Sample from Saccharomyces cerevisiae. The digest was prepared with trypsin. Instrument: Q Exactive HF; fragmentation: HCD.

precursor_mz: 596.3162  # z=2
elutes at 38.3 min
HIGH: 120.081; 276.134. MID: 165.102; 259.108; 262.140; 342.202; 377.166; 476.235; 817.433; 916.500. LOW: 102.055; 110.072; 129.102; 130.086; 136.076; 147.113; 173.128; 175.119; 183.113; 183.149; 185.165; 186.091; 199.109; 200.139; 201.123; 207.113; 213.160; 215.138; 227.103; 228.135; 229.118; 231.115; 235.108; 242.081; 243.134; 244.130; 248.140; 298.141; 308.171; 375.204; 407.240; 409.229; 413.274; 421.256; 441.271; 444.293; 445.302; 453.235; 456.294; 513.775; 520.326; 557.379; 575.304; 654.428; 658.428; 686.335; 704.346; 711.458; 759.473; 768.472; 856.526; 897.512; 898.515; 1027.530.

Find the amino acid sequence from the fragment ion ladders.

Since the precursor at m/z 596.3162 has charge 2+, its neutral mass is 1190.618 Da.

The y ions, taken from the C-terminus, build up from water plus a proton (19.018):
y1 147.113: +128.095 = K
y2 262.140: +115.027 = D
y3 377.166: +115.026 = D
y4 476.235: +99.069 = V
y5 575.304: +99.069 = V
y6 704.346: +129.042 = E
y7 817.433: +113.087 = L/I
y8 916.500: +99.067 = V
From the final y ion to the full peptide (MH+): 275.13 = maybe F + Q, or K + M(+15.99); order not shown

Beginning at a proton (1.007), read the b ions from the N-terminus:
b2 276.134: +275.127 = maybe F + Q, or K + M(+15.99); order not shown
b3 375.204: +99.070 = V

So far the sequence reads [275.127 Da]VLEVVDDK, with masses in place of the unread parts. L is written for L/I.

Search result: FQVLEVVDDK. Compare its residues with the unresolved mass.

FQ accounts for the 275.127 gap (calc. 275.127).
The whole peptide comes to 1190.618 Da, against 1190.618 measured.

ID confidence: almost certain
Peak identities: {"Imm-E": 102.055, "Imm-F": 120.081, "y1-H2O": 129.102, "y1-NH3": 130.086, "y1": 147.113, "int VL-CO": 185.165, "int QV-CO": 200.139, "int EV-CO": 201.123, "int VL": 213.160, "int LE-CO": 215.138, "int QV": 228.135, "int EV": 229.118, "int LE": 243.134, "y2-H2O": 244.130, "a2": 248.140, "b2-NH3": 259.108, "y2": 262.140, "b2": 276.134, "int VLE": 342.202, "b3": 375.204, "y3": 377.166, "int VLEV": 441.271, "y4": 476.235, "y9-H2O(2+)": 513.775, "y5": 575.304, "y6-H2O": 686.335, "y6": 704.346, "y7": 817.433, "y8": 916.500}